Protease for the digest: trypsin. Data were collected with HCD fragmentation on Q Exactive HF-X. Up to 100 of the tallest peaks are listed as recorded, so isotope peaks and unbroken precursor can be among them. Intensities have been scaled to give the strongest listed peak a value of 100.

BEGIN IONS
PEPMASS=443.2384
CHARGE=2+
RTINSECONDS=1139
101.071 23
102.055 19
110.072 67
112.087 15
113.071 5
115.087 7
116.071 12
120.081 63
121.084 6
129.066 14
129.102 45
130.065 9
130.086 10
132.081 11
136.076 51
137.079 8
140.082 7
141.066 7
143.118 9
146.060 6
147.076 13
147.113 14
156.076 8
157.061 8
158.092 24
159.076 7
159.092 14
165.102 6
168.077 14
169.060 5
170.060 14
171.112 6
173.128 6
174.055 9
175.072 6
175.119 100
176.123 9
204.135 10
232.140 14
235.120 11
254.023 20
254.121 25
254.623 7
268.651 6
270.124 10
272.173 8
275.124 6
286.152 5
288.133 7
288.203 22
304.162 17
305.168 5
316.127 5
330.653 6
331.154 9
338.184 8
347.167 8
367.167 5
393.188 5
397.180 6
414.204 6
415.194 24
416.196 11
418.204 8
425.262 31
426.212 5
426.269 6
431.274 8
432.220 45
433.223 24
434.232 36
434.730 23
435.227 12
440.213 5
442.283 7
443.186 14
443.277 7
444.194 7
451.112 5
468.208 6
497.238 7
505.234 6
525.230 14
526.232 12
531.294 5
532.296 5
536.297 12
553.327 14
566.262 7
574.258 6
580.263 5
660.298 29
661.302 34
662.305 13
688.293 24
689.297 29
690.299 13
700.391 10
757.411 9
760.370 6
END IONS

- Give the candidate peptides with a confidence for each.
  QGFQHLR, 99%

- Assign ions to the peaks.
  175.119  y1
288.203  y2
425.262  y3
553.327  y4
700.391  y5
757.411  y6
536.297  y4-NH3
268.651  y4-NH3++
168.077  b2-H2O
169.060  b2-NH3
316.127  b3-NH3
580.263  b5-H2O
101.071  a1
158.092  a2
434.232  parent-H2O++
110.072  Imm-H
112.087  Imm-R-NH3
120.081  Imm-F
121.084  Imm-F 13C
176.123  y1 13C
426.269  y3 13C
434.730  parent-H2O++ 13C
435.227  parent-H2O++ 13C2

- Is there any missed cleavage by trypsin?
  None present.

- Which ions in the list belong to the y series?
  y1, y2, y3, y4, y5 and y6.

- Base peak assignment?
  That's y1 at m/z 175.119, in other words the last residue (R), charge 1+.